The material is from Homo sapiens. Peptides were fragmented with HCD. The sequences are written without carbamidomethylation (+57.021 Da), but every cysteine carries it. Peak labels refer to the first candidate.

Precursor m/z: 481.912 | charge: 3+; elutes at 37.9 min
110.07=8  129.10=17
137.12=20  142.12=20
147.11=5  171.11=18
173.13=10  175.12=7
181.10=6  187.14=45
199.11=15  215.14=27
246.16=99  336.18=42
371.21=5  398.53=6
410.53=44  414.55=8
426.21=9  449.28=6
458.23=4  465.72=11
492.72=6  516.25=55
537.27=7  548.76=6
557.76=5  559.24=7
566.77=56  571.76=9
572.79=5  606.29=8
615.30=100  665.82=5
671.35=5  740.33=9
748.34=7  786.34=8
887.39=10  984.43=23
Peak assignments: 175.12: y1, 246.16: y2, 181.10: y3++, 458.23: y4, 671.35: y6, 336.18: y6++, 465.72: y9++, 516.25: y10++, 566.77: y11++, 615.30: y12++, 410.53: y12+++, 665.82: y13++, 215.14: b2, 557.76: y11-H2O++, 606.29: y12-H2O++, 187.14: a2, 171.11: int(TP-CO), 199.11: int(TP), 426.21: int(DGRP), 559.24: int(PTTGSD)
Peptide matches:
- ITPTTGSDGRPDAR | 99%
Matched intensity: 74%; Cleavages seen: 10 of 13; Protein match: Dipeptidyl peptidase 3 (DPP3, Q9NY33); Species: Homo sapiens; Precursor neutral mass: 1442.714 Da